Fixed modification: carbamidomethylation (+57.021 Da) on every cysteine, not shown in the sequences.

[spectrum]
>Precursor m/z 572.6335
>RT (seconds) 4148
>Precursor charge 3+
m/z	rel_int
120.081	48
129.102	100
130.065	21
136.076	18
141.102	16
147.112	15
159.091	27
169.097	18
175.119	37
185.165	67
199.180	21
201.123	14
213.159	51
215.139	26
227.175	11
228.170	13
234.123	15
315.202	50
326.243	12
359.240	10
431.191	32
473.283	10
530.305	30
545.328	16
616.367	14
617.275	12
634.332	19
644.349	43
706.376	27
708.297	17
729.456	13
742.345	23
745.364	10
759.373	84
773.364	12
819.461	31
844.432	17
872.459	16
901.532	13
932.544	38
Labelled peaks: y1 175.119, y3 359.240, y4 473.283, y5 530.305, y6 644.349, y7 759.373, y8 872.459, b2 228.170, b7 844.432, y7-NH3 742.345, int. PAFD 431.191, int. PAFDW 617.275, immonium F 120.081, immonium W 159.091
Sequences that fit:
* VKPAFDWLDNGNALR (99%)
Precursor error: -0.3 ppm; Backbone bonds with an ion: 8 of 14; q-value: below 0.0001; Residues the ladder does not order: V1-K2, P3-W7, A13-L14
Another precursor seems to contribute: IVILEYVPAK [z=2] - y1 147.112, b2 213.159, y3 315.202, b3 326.243, y6 706.376, y7 819.461, y8 932.544

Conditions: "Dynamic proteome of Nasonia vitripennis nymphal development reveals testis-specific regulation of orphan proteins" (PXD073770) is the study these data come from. Organism(s): Nasonia vitripennis. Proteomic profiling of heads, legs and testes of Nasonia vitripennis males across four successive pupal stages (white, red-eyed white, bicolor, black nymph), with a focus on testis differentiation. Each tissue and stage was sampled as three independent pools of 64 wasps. Peptides were generated by digestion with trypsin. The measurements were made on Q Exactive HF.